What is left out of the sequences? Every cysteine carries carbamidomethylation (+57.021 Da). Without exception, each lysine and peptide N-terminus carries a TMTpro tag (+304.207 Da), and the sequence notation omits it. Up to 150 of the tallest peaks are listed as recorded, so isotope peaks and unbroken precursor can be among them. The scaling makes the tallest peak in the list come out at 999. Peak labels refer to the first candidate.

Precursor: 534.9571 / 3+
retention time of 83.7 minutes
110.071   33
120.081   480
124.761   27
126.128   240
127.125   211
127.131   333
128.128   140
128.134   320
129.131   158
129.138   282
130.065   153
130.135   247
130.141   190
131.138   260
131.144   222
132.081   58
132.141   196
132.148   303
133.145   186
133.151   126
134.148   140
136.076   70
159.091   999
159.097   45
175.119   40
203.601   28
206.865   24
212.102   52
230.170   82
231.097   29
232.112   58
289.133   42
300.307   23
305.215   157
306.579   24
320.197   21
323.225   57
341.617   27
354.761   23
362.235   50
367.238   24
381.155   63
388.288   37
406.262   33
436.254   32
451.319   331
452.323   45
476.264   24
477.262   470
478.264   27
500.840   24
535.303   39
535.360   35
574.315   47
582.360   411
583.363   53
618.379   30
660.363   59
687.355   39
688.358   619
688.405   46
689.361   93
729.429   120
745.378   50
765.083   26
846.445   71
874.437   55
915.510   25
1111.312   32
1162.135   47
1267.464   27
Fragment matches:
y_1 451.32
y_2 582.36
y_3 729.43
y_4 915.51
b_1 362.24
b_2 477.26
b_3 574.32
b_4 688.36
b_5 874.44
a_4 660.36
a_5 846.45
int(PN) 212.10
immonium F 120.08
immonium W 159.09
cleaved tag 305.22
reporter 126.13
reporter 127.13
reporter 127.13
reporter 128.13
reporter 128.13
reporter 129.13
reporter 129.14
reporter 130.14
reporter 130.14
reporter 131.14
reporter 131.14
reporter 132.14
reporter 132.15
reporter 133.15
reporter 133.15
reporter 134.15
y_1 isotope 452.32
b_2 isotope 478.26
y_2 isotope 583.36
b_4 isotope 689.36
Sequence: GDPNWFMK [99%]
Modified residues: only the fixed ones
Chemical formula: C62[13C]14H113N13[15N]4O18S
Monoisotopic mass: 1601.8521 Da
Share of listed intensity explained: 84%
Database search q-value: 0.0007
Organism: Homo sapiens

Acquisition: The material is from Homo sapiens. The enzyme used for digestion was trypsin. Mass spectrometer Orbitrap Exploris 480, fragmentation HCD.